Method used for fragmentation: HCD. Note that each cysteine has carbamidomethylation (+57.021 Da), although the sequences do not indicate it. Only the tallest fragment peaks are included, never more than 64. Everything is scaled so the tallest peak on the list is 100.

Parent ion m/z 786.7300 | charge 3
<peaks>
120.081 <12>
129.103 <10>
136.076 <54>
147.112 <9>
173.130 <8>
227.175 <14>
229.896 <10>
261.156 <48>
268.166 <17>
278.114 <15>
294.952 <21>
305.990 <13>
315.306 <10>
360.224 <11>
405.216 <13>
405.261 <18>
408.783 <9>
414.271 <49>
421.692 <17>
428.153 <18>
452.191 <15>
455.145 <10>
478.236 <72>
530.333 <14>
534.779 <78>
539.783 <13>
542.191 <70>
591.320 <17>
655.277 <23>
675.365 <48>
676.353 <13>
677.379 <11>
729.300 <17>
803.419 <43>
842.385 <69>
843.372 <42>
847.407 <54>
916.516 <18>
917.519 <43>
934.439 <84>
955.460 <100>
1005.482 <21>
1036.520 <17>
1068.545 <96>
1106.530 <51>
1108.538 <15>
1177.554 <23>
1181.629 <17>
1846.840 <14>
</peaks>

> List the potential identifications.
HAQDYGGLLLLATASGNANMVNK
Assignment confidence: 99%

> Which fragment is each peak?
mz,ion
129.103,y1-H2O+
136.076,immonium Y
147.112,y1+
227.175,int LL
261.156,y2+
278.114,int YGG
360.224,y3+
421.692,b8++
452.191,b4+
478.236,b9++
534.779,b10++
591.320,b11++
676.353,y6+
729.300,b7+
842.385,b8+
847.407,y8+
934.439,y9+
955.460,b9+
1005.482,y10+
1068.545,b10+
1106.530,y11+
1177.554,y12+
1181.629,b11+

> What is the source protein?
Coatomer subunit beta' (COPB2, P35606), residues 692 to 714.

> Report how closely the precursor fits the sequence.
Expected m/z 786.7339; deviation -4.9 ppm.